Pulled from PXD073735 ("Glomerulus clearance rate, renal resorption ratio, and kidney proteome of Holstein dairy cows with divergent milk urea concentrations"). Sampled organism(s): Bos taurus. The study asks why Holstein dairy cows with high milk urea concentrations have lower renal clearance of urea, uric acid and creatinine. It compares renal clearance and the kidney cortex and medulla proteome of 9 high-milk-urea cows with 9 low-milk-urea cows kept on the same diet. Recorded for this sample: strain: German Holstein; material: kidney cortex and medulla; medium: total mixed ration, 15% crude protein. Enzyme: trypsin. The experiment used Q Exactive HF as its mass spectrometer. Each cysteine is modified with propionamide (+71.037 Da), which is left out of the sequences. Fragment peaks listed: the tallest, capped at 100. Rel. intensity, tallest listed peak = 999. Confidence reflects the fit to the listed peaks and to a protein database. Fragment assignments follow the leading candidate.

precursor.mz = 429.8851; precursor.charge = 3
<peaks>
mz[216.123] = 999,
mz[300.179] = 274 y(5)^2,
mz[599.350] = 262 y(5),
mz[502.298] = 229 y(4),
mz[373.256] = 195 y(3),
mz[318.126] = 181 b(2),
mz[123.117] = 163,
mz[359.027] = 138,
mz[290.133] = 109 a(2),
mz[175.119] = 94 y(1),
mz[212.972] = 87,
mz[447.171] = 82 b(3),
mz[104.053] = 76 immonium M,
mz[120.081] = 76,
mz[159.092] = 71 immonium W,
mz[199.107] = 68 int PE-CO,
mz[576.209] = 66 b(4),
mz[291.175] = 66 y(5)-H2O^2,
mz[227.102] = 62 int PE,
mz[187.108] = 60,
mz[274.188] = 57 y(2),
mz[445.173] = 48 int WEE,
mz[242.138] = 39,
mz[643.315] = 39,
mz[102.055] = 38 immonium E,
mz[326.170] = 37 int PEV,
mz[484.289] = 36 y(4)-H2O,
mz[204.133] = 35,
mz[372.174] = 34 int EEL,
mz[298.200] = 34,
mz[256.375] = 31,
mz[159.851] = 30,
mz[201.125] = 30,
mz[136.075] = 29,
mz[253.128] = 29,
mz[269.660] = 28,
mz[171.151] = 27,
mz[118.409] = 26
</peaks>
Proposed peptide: MWEELPEVVR
Estimated probability: 99%
Modified residues: none; Elemental formula: C58H90N14O17S; Mass error: +0.4 ppm; Matched intensity: 52%; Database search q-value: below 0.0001; Species: Bos taurus; Neutral mass: 1286.633 Da; Residues whose order the peaks leave open: M1-W2